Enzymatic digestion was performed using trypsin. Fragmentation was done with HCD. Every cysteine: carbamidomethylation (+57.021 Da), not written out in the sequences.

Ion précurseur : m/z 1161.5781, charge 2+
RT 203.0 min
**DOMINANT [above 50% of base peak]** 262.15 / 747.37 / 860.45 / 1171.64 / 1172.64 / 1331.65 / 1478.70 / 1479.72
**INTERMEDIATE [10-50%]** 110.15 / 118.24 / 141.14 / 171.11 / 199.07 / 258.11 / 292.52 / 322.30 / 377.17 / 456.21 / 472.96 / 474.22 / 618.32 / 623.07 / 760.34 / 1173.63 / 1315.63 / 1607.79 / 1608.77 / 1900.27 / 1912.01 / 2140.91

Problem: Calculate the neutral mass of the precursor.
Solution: 2321.142 Da. Working: subtract the proton mass 1.00728 from the m/z, then multiply by 2.

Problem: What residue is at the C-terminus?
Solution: R = arginine.

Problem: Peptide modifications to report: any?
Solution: Yes, record deamidation on Q15.

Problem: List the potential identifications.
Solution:
1. IGSSELQEFCPTILQ(+0.98)QLDSR (confidence 0.95)

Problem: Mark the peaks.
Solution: 1172.64 = y10 M+1 | 1171.64 = y10 | 262.15 = y2 | 860.45 = y7 | 1331.65 = y11 | 747.37 = y6 | 1607.79 = y13 | 618.32 = y5 | 474.22 = b5 | 456.21 = b5-H2O | 171.11 = b2 | 377.17 = y3 | 258.11 = int(QE)

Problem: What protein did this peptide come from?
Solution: Metal cation symporter ZIP14 (SLC39A14, Q15043), residues 109 to 128.

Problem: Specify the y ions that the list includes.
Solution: y2, y3, y5, y6, y7, y10, y11 and y13.

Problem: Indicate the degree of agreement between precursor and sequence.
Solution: The calculated m/z equals 1161.5677; accordingly, the error equals +8.9 ppm.